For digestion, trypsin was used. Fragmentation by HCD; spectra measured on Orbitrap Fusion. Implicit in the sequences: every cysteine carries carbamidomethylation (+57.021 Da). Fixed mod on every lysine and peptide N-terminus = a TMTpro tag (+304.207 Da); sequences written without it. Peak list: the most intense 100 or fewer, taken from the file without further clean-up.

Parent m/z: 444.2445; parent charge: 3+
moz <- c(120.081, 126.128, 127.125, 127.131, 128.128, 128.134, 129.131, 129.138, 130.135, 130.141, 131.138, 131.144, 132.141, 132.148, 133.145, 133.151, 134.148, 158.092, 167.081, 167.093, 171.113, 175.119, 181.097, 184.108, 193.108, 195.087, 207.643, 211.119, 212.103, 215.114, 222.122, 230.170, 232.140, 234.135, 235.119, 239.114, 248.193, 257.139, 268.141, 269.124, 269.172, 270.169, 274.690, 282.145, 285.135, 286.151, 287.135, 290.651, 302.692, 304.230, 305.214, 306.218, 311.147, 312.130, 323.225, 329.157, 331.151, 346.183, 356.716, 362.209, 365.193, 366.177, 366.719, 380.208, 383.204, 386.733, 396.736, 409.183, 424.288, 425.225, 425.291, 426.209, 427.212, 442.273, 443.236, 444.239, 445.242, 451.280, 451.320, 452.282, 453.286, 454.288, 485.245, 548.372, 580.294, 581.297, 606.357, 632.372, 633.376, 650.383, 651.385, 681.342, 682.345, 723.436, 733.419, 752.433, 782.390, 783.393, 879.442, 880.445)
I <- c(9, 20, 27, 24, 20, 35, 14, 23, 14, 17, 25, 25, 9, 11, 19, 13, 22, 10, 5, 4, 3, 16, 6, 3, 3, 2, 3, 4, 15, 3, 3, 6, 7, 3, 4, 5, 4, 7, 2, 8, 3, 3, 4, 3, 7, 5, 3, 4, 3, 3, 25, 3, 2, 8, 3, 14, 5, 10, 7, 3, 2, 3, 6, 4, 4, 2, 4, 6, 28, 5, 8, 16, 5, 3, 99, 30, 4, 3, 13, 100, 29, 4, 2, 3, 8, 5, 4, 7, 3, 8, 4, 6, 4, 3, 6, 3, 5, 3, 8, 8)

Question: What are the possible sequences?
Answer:
  FPTTHPNGR	0.99

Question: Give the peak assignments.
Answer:
| m/z | ion |
|---|---|
| 175.119 | y1 |
| 232.140 | y2 |
| 346.183 | y3 |
| 222.122 | y4 2+ |
| 580.294 | y5 |
| 290.651 | y5 2+ |
| 681.342 | y6 |
| 782.390 | y7 |
| 879.442 | y8 |
| 452.282 | b1 |
| 650.383 | b3 |
| 158.092 | y1-NH3 |
| 215.114 | y2-NH3 |
| 329.157 | y3-NH3 |
| 425.225 | y4-H2O |
| 426.209 | y4-NH3 |
| 632.372 | b3-H2O |
| 733.419 | b4-H2O |
| 424.288 | a1 |
| 184.108 | PN-CO internal |
| 211.119 | TH-CO internal |
| 212.103 | PN internal |
| 235.119 | HP internal |
| 239.114 | TH internal |
| 269.124 | PNG internal |
| 120.081 | immonium F |
| 305.214 | intact tag |
| 126.128 | reporter |
| 127.125 | reporter |
| 127.131 | reporter |
| 128.128 | reporter |
| 128.134 | reporter |
| 129.131 | reporter |
| 129.138 | reporter |
| 130.135 | reporter |
| 130.141 | reporter |
| 131.138 | reporter |
| 131.144 | reporter |
| 132.141 | reporter |
| 132.148 | reporter |
| 133.145 | reporter |
| 133.151 | reporter |
| 134.148 | reporter |
| 306.218 | intact tag iso1 |
| 425.291 | a1 iso1 |
| 427.212 | y4-NH3 iso1 |
| 453.286 | b1 iso1 |
| 454.288 | b1 iso2 |
| 581.297 | y5 iso1 |
| 633.376 | b3-H2O iso1 |
| 651.385 | b3 iso1 |
| 682.345 | y6 iso1 |
| 783.393 | y7 iso1 |
| 880.445 | y8 iso1 |

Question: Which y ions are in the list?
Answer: y1, y2, y3, y4, y5, y6, y7 and y8.

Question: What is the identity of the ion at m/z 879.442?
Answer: Ion y8 is the peak at m/z 879.442: the last 8 residues (PTTHPNGR), charge 1+.